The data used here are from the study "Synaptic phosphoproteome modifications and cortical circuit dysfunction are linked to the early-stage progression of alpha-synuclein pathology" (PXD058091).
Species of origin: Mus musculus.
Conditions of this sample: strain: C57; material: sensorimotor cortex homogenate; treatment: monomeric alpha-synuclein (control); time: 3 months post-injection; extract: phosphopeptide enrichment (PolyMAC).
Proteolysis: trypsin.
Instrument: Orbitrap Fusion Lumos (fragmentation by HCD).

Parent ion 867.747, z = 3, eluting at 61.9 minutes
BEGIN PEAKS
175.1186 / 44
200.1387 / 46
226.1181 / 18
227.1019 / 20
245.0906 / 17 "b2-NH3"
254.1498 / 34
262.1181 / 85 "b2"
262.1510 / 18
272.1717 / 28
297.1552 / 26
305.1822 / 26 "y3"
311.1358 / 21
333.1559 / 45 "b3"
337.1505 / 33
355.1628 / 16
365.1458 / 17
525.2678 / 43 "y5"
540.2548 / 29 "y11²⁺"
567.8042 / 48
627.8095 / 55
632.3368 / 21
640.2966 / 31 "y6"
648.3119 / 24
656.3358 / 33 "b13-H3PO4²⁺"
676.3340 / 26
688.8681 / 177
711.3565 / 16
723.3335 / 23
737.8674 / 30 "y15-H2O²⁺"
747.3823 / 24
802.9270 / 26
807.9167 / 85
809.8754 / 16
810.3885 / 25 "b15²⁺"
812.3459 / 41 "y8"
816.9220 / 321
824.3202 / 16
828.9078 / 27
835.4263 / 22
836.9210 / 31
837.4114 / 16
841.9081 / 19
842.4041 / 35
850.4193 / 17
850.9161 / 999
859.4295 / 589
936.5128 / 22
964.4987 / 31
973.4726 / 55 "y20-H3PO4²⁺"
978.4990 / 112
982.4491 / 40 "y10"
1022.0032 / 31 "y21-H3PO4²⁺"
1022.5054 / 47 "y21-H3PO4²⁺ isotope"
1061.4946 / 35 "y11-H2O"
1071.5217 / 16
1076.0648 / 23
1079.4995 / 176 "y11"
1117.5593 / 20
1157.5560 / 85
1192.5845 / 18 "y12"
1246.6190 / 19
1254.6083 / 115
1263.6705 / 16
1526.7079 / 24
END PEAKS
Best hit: FNAKPGVIDS(+79.97)KGDIPGLGDDGYGTK (very likely, 90%)
Mods: phosphorylation on S10
Elemental formula: C111H174N29O41P
Intensity explained: 19%
From protein: Disks large homolog 2 (Dlg2, Q91XM9)
Location: 615-639
Neutral mass: 2600.219 Da
Stretches of unproven order: F1-N2, K4-D13, G16-L17, G18-D19, G21-Y22, G23-K25